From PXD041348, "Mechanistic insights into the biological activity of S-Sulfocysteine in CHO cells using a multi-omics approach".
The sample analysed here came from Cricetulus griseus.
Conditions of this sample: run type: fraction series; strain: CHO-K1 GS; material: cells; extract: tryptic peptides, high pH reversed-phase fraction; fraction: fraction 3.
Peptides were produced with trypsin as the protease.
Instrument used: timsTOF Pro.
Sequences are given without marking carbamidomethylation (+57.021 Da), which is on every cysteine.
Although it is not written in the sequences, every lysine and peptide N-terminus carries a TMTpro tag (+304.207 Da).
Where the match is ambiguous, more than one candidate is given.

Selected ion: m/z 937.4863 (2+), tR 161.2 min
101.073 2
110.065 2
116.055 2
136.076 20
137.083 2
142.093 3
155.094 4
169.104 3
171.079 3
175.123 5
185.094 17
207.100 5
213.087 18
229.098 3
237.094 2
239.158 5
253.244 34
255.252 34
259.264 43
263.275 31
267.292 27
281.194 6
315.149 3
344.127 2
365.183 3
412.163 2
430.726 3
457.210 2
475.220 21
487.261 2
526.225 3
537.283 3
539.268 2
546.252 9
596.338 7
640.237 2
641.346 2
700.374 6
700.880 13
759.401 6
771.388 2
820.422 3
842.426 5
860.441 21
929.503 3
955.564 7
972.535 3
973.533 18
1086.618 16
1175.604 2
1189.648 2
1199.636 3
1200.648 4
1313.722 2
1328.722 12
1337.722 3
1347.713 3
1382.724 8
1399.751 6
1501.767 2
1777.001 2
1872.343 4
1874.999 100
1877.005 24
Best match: QYYTLLNQAPDML, very strong
Molecular formula: C79[13C]7H133N17[15N]2O25S | Theoretical neutral mass: 1872.9616 Da | Mass error: -1.9 ppm | Explained intensity: 26% | Backbone bonds with an ion: 8 of 12 | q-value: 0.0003 | Peptide ends: one end was not made by the enzyme | Order not shown by the fragments: Q1-Y2, P10-L13
Peaks accounted for:
mz,ion
475.220,y4
546.252,y5
596.338,b2
759.401,b3
860.441,b4
973.533,b5
1086.618,b6
1200.648,b7
1328.722,b8
1399.751,b9
457.210,y4-H2O
842.426,b4-H2O
1382.724,b9-NH3
344.127,int(PDM)
136.076,immonium Y